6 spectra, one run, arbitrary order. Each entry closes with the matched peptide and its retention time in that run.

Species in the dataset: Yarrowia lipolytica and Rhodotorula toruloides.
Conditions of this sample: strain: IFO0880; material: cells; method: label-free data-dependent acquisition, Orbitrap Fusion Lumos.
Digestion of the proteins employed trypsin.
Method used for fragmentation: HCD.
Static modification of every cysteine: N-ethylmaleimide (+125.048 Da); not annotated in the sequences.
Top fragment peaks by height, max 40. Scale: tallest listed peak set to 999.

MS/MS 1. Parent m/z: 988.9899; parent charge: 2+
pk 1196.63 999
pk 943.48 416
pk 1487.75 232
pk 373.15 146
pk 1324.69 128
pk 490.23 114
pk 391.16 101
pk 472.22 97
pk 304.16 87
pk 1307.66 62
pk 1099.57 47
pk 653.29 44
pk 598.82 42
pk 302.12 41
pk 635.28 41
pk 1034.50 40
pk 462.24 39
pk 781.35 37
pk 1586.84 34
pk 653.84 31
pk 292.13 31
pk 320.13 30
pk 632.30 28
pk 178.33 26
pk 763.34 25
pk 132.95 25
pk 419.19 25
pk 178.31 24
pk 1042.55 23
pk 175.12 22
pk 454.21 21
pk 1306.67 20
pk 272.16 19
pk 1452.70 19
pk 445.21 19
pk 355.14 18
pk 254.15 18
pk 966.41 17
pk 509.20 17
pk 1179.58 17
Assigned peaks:
175.12 y1 +R
304.16 y2 +E
419.19 y3 +D
632.30 y5 +NV
943.48 y8 +PLT
1042.55 y9 +V
1099.57 y10 +G
1196.63 y11 +P
598.82 y11^2
1324.69 y12 +Q
1487.75 y13 +Y
320.13 b3 +SMT
391.16 b4 +A
490.23 b5 +V
653.29 b6 +Y
781.35 b7 +Q
1034.50 b10 +PGV
1306.67 y12-18
1307.66 y12-17
653.84 y12-18^2
302.12 b3-18
373.15 b4-18
472.22 b5-18
635.28 b6-18
763.34 b7-18
292.13 a3
462.24 a5
254.15 internal-PGV
272.16 internal-TAV
Call: SMTAVYQPGVPLTNVDER
Estimated confidence: 0.99
Recorded at 62.3 min

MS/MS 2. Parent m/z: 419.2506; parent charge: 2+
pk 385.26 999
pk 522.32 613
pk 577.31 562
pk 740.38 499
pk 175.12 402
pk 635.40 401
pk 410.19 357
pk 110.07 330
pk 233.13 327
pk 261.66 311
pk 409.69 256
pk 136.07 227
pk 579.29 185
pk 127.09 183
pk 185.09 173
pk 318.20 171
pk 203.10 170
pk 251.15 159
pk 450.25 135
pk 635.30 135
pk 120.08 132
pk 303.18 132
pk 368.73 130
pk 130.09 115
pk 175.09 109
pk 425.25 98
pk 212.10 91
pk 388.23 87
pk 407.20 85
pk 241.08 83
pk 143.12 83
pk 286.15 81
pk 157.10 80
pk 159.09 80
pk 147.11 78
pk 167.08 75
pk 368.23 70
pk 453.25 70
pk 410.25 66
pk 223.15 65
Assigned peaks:
175.12 y1 +R
385.26 y3 +PL
522.32 y4 +H
261.66 y4^2
635.40 y5 +L
318.20 y5^2
368.73 y6^2 +T
203.10 b2 +TT
453.25 b4 +LH
368.23 y3-17
185.09 b2-18
425.25 a4
410.25 p-18^2
223.15 internal-LH-28
251.15 internal-LH
110.07 H immonium
Call: TTLHPLR
Estimated confidence: 0.99
Recorded at 36.7 min

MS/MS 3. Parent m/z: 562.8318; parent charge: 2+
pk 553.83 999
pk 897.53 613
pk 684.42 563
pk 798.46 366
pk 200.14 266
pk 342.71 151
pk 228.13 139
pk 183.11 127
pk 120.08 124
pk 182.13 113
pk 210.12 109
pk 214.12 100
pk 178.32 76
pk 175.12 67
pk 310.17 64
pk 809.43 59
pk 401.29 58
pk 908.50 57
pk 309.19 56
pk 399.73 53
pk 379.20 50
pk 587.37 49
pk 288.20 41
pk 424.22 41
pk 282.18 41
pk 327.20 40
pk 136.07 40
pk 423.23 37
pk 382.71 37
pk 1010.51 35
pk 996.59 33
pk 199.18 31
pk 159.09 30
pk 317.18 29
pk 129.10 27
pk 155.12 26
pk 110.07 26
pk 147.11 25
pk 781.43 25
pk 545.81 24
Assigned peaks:
175.12 y1 +R
288.20 y2 +L
401.29 y3 +L
587.37 y4 +W
684.42 y5 +P
342.71 y5^2
798.46 y6 +N
399.73 y6^2
897.53 y7 +V
996.59 y8 +V
228.13 b2 +QV
327.20 b3 +V
781.43 y6-17
210.12 b2-18
309.19 b3-18
310.17 b3-17
423.23 b4-18
424.22 b4-17
200.14 a2
553.83 p-18^2
214.12 internal-VN
159.09 W immonium
Call: QVVNPWLLR
Estimated confidence: 0.99
Recorded at 66.7 min

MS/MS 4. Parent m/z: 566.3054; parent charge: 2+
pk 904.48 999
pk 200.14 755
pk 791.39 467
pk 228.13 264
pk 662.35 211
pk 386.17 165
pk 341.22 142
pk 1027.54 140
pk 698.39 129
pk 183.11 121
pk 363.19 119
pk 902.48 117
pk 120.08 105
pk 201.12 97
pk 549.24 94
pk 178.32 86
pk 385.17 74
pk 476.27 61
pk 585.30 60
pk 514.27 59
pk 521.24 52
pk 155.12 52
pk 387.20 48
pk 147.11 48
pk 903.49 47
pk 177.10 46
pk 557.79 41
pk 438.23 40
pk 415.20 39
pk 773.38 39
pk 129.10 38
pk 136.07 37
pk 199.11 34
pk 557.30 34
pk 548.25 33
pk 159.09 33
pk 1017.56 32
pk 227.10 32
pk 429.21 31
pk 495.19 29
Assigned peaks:
147.11 y1 +K
363.19 y3 +SE
476.27 y4 +L
662.35 y5 +W
791.39 y6 +E
904.48 y7 +L
1017.56 y8 +L
228.13 b2 +NL
341.22 b3 +L
129.10 y1-18
773.38 y6-18
200.14 a2
557.30 p-18^2
557.79 p-17^2
183.11 internal-LS-18
201.12 internal-LS
387.20 internal-WLS
429.21 internal-LEW
159.09 W immonium
Call: NLLEWLSEK
Estimated confidence: 0.99
Recorded at 82.5 min

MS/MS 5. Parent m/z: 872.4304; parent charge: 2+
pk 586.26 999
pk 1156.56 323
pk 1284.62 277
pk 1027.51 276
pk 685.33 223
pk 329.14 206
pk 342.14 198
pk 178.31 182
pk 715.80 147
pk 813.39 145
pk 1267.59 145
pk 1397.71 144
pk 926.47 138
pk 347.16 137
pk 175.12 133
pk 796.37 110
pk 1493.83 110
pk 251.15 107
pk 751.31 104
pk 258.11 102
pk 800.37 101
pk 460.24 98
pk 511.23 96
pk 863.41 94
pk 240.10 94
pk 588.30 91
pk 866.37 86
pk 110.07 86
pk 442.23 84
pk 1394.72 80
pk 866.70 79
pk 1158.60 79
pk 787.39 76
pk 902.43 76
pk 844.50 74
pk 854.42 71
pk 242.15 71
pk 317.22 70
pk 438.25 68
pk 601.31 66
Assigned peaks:
342.14 y3 +HEG
586.26 y5 +PF
685.33 y6 +V
813.39 y7 +Q
926.47 y8 +I
1027.51 y9 +T
1156.56 y10 +E
1284.62 y11 +Q
1397.71 y12 +L
347.16 b4
460.24 b5 +L
588.30 b6 +Q
1158.60 b11
796.37 y7-17
1267.59 y11-17
258.11 b3-18
329.14 b4-18
442.23 b5-18
800.37 b8-18
242.15 internal-LQ
511.23 internal-PFHE
110.07 H immonium
Call: STSALQETIQVPFHEG
Estimated confidence: 0.99
Recorded at 68.5 min

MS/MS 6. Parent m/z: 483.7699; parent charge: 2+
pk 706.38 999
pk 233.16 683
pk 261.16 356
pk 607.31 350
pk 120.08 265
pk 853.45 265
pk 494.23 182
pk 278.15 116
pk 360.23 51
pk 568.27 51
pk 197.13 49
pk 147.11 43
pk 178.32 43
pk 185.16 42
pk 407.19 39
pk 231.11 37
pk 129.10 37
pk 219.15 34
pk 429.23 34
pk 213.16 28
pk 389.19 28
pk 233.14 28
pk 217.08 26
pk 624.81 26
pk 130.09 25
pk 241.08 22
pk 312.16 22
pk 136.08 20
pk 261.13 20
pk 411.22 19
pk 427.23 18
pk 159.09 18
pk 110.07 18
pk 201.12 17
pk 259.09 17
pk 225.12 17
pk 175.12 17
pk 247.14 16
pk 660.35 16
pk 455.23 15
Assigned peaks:
147.11 y1 +K
278.15 y2 +M
407.19 y3 +E
494.23 y4 +S
607.31 y5 +I
706.38 y6 +V
853.45 y7 +F
427.23 y7^2
261.16 b2 +LF
360.23 b3 +V
129.10 y1-18
130.09 y1-17
261.13 y2-17
389.19 y3-18
233.16 a2
185.16 internal-VI-28
201.12 internal-IS
213.16 internal-VI
217.08 internal-SE
219.15 internal-FV-28
247.14 internal-FV
429.23 internal-VISE
120.08 F immonium
Call: LFVISEMK
Estimated confidence: 0.99
Recorded at 61.6 min